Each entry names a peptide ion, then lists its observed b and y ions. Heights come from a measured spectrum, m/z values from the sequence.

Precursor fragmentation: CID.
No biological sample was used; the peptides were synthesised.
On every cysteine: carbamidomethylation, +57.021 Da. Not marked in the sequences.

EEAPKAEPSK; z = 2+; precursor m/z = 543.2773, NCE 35
234.145	9	y2
259.092	11	b2
313.661	5	b6^2
330.130	10	b3
331.198	74	y3
378.716	34	y7^2
414.235	67	y8^2
426.709	9	b8^2
427.182	5	b4
460.240	10	y4
470.225	10	b9^2
478.756	43	y9^2
531.277	37	y5
555.277	2	b5
626.314	3	b6
659.372	12	y6
755.357	34	b7
756.425	100	y7
827.462	31	y8
852.410	4	b8
939.442	6	b9

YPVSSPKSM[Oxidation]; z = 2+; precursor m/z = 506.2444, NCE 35
166.053	2	y1
253.085	5	y2
261.123	28	b2
360.192	23	b3
376.186	2	y7^2
381.180	2	y3
423.721	2	b8^2
424.713	100	y8^2
447.224	9	b4
478.233	32	y4
534.256	5	b5
565.265	26	y5
652.297	85	y6
751.365	60	y7
759.404	7	b7
846.436	2	b8
848.418	5	y8

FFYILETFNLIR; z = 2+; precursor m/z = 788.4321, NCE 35
288.203	20	y2
295.144	12	b2
401.287	14	y3
446.748	2	y7^2
458.207	41	b3
503.290	2	y8^2
515.330	58	y4
571.292	29	b4
641.364	21	y10^2
662.398	54	y5
684.376	55	b5
714.898	2	y11^2
763.446	57	y6
813.418	26	b6
892.489	100	y7
914.466	30	b7
1005.573	92	y8
1061.534	19	b8
1118.657	26	y9
1175.577	9	b9
1281.720	21	y10
1288.661	34	b10
1401.745	35	b11